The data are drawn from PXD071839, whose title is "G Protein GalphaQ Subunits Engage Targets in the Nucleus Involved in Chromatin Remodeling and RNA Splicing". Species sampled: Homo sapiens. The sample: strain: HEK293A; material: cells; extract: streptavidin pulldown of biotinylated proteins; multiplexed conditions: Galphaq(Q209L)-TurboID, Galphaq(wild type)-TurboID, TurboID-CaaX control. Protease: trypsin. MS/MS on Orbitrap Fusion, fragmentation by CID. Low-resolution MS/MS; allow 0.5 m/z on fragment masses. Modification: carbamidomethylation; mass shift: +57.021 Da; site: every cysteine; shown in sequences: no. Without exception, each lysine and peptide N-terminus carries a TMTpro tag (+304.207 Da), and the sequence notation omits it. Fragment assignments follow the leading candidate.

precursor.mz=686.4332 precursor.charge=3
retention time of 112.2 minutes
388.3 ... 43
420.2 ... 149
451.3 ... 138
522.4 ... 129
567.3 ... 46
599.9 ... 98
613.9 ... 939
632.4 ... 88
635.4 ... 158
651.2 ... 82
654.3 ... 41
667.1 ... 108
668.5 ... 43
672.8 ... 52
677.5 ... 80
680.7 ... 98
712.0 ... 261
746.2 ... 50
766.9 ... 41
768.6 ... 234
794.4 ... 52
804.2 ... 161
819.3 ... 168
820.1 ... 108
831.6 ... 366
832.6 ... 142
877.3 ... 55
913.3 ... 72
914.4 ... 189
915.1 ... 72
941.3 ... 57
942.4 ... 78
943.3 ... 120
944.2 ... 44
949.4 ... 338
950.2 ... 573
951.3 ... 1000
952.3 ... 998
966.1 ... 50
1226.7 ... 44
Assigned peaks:
- 420.2: b1
- 451.3: y1
- 522.4: y2
- 567.3: b2
- 613.9: b5^2
- 632.4: y6^2
- 635.4: y3
- 712.0: b7^2
- 746.2: y8^2
- 768.6: b8^2
- 794.4: b4
- 804.2: b9^2
- 819.3: y9^2
- 831.6: y5
- 832.6: y5 M+1
- 1226.7: b5
First choice: DFINKPVLAK
Confidence: high
PTMs: only the fixed ones | Formula: C78[13C]21H164N16[15N]6O23 | Theoretical neutral mass: 2056.2866 Da | Precursor error: -4.3 ppm | Intensity explained: 41% | Cleavages seen: 7 of 9 | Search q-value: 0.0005 | Protein: Phospholipase D1 (PLD1, Q13393) | Organism: Homo sapiens